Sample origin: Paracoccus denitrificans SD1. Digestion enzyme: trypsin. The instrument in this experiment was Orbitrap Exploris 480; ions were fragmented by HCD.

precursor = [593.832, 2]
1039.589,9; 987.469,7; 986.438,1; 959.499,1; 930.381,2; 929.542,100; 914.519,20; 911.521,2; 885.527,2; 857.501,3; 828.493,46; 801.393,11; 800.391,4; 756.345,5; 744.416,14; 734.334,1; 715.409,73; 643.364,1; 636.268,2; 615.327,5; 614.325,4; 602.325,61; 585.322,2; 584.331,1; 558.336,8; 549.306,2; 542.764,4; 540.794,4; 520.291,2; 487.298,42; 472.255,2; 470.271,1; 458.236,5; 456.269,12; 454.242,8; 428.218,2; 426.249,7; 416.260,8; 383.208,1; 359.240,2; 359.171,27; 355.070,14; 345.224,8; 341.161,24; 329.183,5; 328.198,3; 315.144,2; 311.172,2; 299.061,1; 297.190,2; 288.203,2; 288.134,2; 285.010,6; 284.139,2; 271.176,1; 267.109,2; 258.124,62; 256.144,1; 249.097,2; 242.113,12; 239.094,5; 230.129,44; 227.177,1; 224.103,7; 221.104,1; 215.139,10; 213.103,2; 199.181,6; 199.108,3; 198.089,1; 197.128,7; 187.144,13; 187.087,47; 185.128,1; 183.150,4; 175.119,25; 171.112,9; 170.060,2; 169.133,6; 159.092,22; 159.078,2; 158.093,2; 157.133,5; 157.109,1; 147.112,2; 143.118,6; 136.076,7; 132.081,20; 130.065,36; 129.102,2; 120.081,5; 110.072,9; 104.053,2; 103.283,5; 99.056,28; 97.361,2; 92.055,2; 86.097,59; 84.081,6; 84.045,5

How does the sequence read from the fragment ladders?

For precursor m/z 593.832 and charge 2+: neutral mass 1185.649 Da.

y ladder, read from the C-terminal end, beginning with water plus a proton (19.018):
y1 175.119: +156.101 = R
y2 288.203: +113.084 = L/I
y3 345.224: +57.021 = G
y4 416.260: +71.036 = A
y5 487.298: +71.038 = A
y6 602.325: +115.027 = D
y7 715.409: +113.084 = L/I
y8 828.493: +113.084 = L/I
y9 929.542: +101.049 = T
Gap between the last y ion and the whole peptide (MH+): 257.11 = a gap consistent with A + W, or E + Q

From a start of one proton (1.007), the b ions read from the N-terminal end:
b2 258.124: +257.117 = a gap consistent with A + W, or E + Q
b3 359.171: +101.047 = T
b4 472.255: +113.084 = L/I

So far the sequence reads (257.117 Da)TLLDAAGLR, with masses in place of the unread parts. L stands for leucine or isoleucine, which have the same mass.

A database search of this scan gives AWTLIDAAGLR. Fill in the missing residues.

257.117 Da is AW, whose residues add up to 257.116.
Peptide mass: 1185.651 Da (calculated).

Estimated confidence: 99%
Fragment ions: 929.542: y9; 715.409: y7; 258.124: b2; 602.325: y6; 86.097: immonium L/I; 828.493: y8; 230.129: a2; 487.298: y5; 359.171: b3; 175.119: y1; 341.161: b3-H2O; 159.092: immonium W; 187.144: int(TL-CO); 456.269: y9-H2O^2; 215.139: int(TL); 171.112: int(GL); 454.242: b4-H2O; 345.224: y3; 416.260: y4; 197.128: int(TL-H2O); 143.118: int(GL-CO); 199.181: int(LI-CO); 328.198: y3-NH3; 472.255: b4; 585.322: precursor-NH3^2; 288.203: y2; 288.134: int(WT); 549.306: y10-H2O^2; 158.093: y1-NH3; 470.271: y5-NH3; 227.177: int(LI); 157.109: y1-H2O; 271.176: y2-NH3
Probable second peptide in the scan: TGIGLWAQLAR (2+, m/z 593.34): 159.078: b2; 329.183: b4; 359.240: y3; 558.336: y5; 744.416: y6; 857.501: y7; 914.519: y8